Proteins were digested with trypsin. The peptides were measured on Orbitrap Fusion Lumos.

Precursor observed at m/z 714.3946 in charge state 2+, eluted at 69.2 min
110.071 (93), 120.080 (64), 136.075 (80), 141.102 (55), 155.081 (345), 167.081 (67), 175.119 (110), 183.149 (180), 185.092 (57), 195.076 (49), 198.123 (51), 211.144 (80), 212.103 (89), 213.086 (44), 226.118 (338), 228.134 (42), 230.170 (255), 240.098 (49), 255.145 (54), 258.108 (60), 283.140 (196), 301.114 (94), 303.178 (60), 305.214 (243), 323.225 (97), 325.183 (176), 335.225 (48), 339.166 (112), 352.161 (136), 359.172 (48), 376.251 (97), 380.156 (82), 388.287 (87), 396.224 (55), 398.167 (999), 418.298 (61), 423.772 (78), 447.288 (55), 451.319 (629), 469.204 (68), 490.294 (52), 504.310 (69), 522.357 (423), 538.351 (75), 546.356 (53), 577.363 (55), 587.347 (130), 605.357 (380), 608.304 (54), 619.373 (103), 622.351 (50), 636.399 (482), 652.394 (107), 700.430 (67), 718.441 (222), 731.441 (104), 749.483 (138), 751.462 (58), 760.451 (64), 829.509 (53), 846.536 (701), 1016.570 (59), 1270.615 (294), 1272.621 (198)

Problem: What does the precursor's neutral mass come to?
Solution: Evaluating 2 × (m/z − 1.00728) gives 1426.775 Da.

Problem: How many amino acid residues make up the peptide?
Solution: 12 residues in total.

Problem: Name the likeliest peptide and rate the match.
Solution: (+42.01)-AAPGAGDPLNAK(+304.21) (high, 99%)

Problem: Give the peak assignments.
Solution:
m/z 451.32: y_1
m/z 522.36: y_2
m/z 636.40: y_3
m/z 749.48: y_4
m/z 846.54: y_5
m/z 622.35: y_10(2+)
m/z 185.09: b_2
m/z 339.17: b_4
m/z 619.37: y_3-NH3
m/z 829.51: y_5-NH3
m/z 167.08: b_2-H2O
m/z 226.12: APG internal
m/z 283.14: PGAG internal
m/z 301.11: GAGD internal
m/z 396.22: PLNA internal
m/z 398.17: PGAGD internal
m/z 305.21: whole tag